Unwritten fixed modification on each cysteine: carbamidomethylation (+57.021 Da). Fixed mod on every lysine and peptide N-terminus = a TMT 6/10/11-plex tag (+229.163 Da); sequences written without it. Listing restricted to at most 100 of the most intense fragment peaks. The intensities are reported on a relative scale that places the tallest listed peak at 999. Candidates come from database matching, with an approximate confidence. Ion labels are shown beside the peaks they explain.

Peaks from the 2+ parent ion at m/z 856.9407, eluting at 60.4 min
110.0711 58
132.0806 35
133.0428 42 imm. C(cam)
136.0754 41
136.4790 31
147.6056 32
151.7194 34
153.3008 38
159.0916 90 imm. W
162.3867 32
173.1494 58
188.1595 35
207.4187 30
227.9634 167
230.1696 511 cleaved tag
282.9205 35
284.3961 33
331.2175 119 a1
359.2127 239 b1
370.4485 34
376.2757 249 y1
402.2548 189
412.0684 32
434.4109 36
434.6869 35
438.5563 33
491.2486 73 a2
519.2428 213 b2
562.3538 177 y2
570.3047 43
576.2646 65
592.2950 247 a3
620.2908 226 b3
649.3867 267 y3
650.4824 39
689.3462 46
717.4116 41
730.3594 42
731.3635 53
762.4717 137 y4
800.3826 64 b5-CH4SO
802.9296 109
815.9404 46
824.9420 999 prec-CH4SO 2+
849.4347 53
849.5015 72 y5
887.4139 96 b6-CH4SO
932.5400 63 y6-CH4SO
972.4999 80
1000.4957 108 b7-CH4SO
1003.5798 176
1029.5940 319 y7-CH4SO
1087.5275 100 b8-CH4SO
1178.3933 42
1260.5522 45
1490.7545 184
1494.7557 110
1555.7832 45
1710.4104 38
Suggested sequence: ECTPM(ox)SISWK, 0.99
Formula: C69[13C]8H123N15[15N]2O22S2
Theoretical neutral mass: 1711.8679 Da
Mass error: -0.6 ppm
Intensity explained: 66%
Backbone bonds with an ion: 8 of 9
Source protein: LD30155p (lost, Q9VN21)
Residues: 407-416
Measured neutral mass: 1711.867 Da
Order taken from the database: P4-M5

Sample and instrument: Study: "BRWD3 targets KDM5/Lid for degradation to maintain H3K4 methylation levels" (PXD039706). The specimen is from Drosophila melanogaster. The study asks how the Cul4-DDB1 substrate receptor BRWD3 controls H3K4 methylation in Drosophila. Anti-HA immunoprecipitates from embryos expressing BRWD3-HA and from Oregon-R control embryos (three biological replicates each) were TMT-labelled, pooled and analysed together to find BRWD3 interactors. Sample details: material: embryos; time: 18-24 h after egg laying; extract: anti-HA immunoprecipitation; mixed conditions: BRWD3-HA IP and Oregon-R control IP, 3 replicates each. Peptides were generated by digestion with trypsin. Spectra from Orbitrap Fusion, fragmentation method HCD.